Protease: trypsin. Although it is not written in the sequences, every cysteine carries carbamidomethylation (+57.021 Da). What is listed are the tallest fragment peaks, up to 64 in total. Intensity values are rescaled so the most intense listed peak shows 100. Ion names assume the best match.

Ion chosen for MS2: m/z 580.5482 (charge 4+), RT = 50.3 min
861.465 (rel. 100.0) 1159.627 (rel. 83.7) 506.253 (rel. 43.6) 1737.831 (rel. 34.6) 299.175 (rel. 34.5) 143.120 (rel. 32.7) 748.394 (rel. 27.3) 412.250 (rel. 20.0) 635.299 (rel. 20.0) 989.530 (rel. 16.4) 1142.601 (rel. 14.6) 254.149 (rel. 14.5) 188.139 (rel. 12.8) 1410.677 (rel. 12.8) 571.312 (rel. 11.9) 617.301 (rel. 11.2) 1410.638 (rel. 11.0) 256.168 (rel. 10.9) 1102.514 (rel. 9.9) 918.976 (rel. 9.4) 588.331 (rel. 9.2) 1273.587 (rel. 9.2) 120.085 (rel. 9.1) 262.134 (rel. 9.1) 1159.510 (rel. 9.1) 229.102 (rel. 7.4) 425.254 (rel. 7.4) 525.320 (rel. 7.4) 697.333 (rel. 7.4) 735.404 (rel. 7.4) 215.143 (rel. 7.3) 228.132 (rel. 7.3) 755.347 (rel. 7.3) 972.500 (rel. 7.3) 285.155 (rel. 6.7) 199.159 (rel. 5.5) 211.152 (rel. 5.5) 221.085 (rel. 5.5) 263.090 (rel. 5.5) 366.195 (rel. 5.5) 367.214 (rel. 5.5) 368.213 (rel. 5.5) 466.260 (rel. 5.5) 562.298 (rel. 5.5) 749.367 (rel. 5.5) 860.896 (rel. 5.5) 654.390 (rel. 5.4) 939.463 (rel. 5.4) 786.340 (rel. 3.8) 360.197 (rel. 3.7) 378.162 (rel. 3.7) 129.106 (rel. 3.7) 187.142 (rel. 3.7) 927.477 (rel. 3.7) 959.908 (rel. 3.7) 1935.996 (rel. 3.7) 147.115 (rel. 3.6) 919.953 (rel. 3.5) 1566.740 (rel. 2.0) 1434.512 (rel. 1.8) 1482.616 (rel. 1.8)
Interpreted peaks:
- 425.25: y3
- 588.33: y4
- 735.40: y5
- 368.21: y5^2
- 939.46: y7
- 1102.51: y8
- 1273.59: y10
- 1410.68: y11
- 755.35: y12^2
- 1737.83: y14
- 918.98: y15^2
- 1936.00: y16
- 228.13: b2
- 285.16: b3
- 571.31: y4-NH3
- 697.33: y11-NH3^2
- 860.90: y14-NH3^2
- 466.26: b5-NH3
- 1142.60: b11-H2O
- 1566.74: b15-H2O
- 256.17: internal-GVV
Proposed peptides:
- VQGVVVPMVHNGYGFFYHIR	confident
PTMs: none | Molecular formula: C110H159N29O25S | Calculated mass: 2318.1783 Da | Precursor error: -6.3 ppm | Matched intensity: 25% | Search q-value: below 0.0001 | Order not shown by the fragments: V1-Q2, P7-M8, N11-G12, G14-F15, H18-R20